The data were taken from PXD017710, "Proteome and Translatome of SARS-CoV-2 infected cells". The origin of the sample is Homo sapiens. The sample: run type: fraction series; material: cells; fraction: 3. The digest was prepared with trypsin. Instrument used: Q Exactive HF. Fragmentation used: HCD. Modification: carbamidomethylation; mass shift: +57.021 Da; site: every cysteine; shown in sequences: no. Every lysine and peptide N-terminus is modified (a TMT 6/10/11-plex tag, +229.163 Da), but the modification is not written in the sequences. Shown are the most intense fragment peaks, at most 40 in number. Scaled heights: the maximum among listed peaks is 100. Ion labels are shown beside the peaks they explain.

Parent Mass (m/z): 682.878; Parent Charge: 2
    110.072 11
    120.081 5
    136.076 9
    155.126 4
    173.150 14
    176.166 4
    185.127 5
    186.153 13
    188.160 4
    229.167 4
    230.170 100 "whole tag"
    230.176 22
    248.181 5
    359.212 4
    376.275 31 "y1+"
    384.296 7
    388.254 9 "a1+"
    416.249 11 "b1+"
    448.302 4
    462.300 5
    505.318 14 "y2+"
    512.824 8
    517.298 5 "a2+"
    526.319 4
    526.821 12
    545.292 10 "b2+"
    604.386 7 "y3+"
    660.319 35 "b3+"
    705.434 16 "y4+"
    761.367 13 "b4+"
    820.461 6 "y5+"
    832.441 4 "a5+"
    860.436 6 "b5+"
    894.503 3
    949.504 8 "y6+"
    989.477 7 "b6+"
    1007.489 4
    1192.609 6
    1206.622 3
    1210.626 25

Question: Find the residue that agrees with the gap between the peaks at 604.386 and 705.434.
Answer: With a residue mass of 101.048, threonine (T) matches the gap of 101.048.

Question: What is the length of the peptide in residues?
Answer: Length: 7 residues.

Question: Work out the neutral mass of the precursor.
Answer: Applying (m/z − 1.00728) × 2 yields 1363.741 Da.

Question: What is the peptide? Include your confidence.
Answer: WEDTVEK, 99%